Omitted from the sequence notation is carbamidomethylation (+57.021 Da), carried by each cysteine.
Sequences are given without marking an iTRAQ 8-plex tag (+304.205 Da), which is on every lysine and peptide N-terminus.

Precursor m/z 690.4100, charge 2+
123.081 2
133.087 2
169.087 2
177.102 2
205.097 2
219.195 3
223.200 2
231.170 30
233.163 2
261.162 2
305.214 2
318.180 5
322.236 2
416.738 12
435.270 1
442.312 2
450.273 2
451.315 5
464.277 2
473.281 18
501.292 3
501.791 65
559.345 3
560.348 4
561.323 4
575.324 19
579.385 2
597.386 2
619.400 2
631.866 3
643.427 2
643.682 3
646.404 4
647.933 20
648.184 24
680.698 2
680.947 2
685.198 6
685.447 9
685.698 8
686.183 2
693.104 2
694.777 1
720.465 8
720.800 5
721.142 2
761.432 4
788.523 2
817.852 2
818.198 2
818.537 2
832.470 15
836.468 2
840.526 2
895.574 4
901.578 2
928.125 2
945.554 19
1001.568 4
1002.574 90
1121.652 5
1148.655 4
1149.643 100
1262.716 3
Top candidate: DLLDALGFIV
Estimated confidence: firm
Modifications: only the fixed ones; Elemental formula: C58[13C]7H106N13[15N]O18; Calculated mass: 1378.8015 Da; Cleavages seen: 7 of 9; Species: Phaeodactylum tricornutum; Residues the ladder does not order: D1-L3
Peak labels: 177.102 internal GF-CO, 205.097 internal GF, 231.170 y2, 305.214 tag ion, 318.180 internal LGF, 646.404 b3, 761.432 b4, 832.470 b5, 945.554 b6, 1002.574 b7, 1121.652 a8, 1149.643 b8, 1262.716 b9

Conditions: Species: Phaeodactylum tricornutum. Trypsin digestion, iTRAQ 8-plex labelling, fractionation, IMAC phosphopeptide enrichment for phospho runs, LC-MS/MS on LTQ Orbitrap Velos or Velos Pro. Sample conditions: material: cells. Proteolysis: trypsin. The experiment used LTQ Orbitrap Velos as its mass spectrometer.